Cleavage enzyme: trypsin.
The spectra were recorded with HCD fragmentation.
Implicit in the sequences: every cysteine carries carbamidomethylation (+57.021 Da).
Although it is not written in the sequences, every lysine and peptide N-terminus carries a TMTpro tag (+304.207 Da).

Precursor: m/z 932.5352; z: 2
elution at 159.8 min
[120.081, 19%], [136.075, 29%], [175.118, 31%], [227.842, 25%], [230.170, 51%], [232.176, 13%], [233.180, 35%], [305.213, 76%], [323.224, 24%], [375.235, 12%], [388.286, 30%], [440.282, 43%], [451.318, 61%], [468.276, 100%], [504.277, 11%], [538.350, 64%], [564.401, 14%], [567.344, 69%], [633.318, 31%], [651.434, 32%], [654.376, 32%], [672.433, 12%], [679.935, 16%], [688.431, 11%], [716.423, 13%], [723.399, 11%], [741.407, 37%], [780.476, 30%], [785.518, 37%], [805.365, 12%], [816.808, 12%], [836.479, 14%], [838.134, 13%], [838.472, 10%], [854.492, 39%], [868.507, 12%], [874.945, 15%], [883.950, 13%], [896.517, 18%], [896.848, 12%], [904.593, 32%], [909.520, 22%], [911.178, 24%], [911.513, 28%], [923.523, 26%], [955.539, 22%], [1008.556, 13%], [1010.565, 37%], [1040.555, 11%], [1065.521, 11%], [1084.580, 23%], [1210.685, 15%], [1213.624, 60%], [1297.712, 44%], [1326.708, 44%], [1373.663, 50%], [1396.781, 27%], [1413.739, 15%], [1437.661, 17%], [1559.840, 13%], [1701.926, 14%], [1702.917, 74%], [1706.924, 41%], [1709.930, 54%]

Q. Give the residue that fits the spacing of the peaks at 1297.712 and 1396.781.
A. A residue mass of 99.068, that of valine (V), matches the observed gap of 99.069.

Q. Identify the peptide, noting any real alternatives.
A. YVSSLTEEISK (0.99)

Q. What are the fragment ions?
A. 136.075 (Y immonium), 305.213 (tag ion), 440.282 (a1+), 451.318 (y1+), 468.276 (b1+), 538.350 (y2+), 567.344 (b2+), 651.434 (y3+), 654.376 (b3+), 723.399 (b4-H2O+), 741.407 (b4+), 780.476 (y4+), 836.479 (b5-H2O+), 854.492 (b5+), 909.520 (y5+), 923.523 (parent-H2O++), 955.539 (b6+), 1010.565 (y6+), 1084.580 (b7+), 1210.685 (y8+), 1213.624 (b8+), 1297.712 (y9+), 1326.708 (b9+), 1396.781 (y10+), 1413.739 (b10+)

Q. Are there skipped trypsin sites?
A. No missed sites.